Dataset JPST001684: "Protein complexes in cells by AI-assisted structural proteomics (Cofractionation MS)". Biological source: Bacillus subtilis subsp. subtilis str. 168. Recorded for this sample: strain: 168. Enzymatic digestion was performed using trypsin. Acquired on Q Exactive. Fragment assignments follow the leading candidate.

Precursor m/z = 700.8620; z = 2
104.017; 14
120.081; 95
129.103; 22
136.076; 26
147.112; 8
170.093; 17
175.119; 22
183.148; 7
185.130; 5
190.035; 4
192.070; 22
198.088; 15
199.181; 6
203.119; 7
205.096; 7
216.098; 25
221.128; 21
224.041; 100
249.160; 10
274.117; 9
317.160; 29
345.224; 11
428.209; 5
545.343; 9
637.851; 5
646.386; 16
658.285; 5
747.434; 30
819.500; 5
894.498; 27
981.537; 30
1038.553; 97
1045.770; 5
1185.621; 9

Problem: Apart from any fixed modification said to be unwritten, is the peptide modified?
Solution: No, none.

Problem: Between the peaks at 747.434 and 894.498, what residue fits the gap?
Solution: The observed gap, 147.064, agrees with the residue mass of phenylalanine (F), 147.068.

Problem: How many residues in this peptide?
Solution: The peptide has 14 residues.

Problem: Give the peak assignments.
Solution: imm. F = 120.081, y1 = 175.119, b3-H2O = 198.088, int FG = 205.096, b3 = 216.098, y3 = 345.224, y5 = 545.343, y6 = 646.386, y7 = 747.434, y8 = 894.498, y9 = 981.537, y10 = 1038.553, y11 = 1185.621

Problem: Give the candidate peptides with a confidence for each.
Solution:
1. GGTFGSFTTSIGLR 0.99

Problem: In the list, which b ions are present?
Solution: b3.

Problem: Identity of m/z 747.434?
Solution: The ion observed at m/z 747.434 is y7. It represents the last 7 residues (TTSIGLR), charge 1+.

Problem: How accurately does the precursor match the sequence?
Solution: Expected m/z 700.8621; deviation -0.1 ppm.

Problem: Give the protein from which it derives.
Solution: Aerobic glycerol-3-phosphate dehydrogenase (glpD, P18158), residues 113 to 126.